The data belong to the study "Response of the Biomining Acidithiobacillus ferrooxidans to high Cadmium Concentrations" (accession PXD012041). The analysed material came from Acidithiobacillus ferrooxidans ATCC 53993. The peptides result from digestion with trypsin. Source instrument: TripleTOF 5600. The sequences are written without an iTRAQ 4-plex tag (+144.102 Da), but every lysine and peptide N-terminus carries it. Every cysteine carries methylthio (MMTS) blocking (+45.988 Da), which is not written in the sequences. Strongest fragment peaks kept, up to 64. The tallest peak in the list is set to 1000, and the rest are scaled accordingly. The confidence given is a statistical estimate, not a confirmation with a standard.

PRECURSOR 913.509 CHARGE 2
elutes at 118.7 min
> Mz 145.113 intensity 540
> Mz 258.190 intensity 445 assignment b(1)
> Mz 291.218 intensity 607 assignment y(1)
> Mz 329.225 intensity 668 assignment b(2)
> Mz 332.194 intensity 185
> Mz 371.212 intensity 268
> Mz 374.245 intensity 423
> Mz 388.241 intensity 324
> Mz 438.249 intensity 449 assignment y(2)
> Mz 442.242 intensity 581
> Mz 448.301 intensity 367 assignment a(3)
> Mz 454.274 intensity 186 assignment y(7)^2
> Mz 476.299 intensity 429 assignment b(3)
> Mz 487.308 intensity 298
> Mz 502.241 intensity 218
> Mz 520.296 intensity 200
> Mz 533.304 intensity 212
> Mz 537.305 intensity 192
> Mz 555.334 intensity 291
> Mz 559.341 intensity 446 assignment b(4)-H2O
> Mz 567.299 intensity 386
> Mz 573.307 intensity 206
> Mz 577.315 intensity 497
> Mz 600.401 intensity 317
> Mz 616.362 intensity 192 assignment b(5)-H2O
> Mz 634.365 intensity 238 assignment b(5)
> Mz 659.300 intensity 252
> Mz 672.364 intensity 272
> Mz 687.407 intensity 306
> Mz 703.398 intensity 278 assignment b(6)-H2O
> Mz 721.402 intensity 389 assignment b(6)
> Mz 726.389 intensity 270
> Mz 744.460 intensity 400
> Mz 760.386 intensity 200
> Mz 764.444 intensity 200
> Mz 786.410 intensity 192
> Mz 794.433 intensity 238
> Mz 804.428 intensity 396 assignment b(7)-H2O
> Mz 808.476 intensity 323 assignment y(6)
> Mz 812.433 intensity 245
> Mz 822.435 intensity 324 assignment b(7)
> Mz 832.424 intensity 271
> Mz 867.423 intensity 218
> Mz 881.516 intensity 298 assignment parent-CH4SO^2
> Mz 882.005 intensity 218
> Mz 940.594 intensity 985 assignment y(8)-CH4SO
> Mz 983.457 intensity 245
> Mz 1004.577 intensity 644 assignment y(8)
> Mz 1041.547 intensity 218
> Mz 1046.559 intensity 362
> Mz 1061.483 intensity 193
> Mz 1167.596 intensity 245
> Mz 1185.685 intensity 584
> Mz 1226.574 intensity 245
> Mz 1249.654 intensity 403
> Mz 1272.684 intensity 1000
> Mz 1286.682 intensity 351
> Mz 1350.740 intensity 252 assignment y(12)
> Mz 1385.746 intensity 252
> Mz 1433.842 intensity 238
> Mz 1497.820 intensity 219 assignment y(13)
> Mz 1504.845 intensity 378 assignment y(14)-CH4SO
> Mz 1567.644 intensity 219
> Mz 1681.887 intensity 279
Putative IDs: {"IAFTGSTPVGSLIM[Oxidation]K": 0.99}
Modified residues: oxidation on M14
Formula: C77[13C]6H140N18[15N]2O23S
Calculated mass: 1825.0263 Da
Source protein: Aldehyde dehydrogenase (DN052_15155, A0A2W1KBF7)
Protein positions: 236-250
Organism: Acidithiobacillus ferrooxidans
Observed mass: 1825.003 Da